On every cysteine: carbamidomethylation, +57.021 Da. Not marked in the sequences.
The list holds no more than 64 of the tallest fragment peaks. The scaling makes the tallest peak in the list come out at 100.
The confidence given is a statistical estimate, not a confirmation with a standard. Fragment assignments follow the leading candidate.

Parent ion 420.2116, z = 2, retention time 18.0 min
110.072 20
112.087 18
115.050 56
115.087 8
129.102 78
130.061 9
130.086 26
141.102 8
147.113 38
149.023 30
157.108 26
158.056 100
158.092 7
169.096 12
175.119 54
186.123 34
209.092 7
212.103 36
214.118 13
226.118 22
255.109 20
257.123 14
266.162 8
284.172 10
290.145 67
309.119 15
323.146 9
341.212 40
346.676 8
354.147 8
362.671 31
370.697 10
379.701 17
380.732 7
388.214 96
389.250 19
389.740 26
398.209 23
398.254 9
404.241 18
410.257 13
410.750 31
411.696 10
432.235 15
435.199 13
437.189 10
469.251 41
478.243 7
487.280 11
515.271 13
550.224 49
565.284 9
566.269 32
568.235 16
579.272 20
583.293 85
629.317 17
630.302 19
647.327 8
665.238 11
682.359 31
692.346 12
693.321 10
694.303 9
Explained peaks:
- 147.113: y_1+ +K
- 284.172: y_2+ +H
- 469.251: y_5+ +AGG
- 583.293: y_6+ +N
- 682.359: y_7+ +V
- 158.056: b_1+ +[+43.0058]-N
- 257.123: b_2+ +V
- 129.102: y_1-H2O+
- 130.086: y_1-NH3+
- 266.162: y_2-H2O+
- 566.269: y_6-NH3+
- 130.061: a_1+
- 411.696: precursor-NH3++
- 323.146: internal-AGGH
- 110.072: Imm-H
ID: [+43.0058]-NVNAGGHK
ID confidence: 99%
Alternative assignments: n/a
Molecular formula: C33H54N14O12
Matched intensity: 33%
Bond coverage: 5 of 7
Source protein: Non-selective voltage-gated ion channel VDAC1 (VDAC1, P21796)
Species: Homo sapiens
Observed mass: 838.409 Da

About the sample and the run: Sampled organism(s): Homo sapiens. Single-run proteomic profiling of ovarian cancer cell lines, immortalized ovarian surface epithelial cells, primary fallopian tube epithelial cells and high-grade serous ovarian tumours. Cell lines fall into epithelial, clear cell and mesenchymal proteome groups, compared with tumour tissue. Sample conditions: material: cell line; strain: SNU119. Proteins were digested with trypsin. Peptides were fragmented with HCD.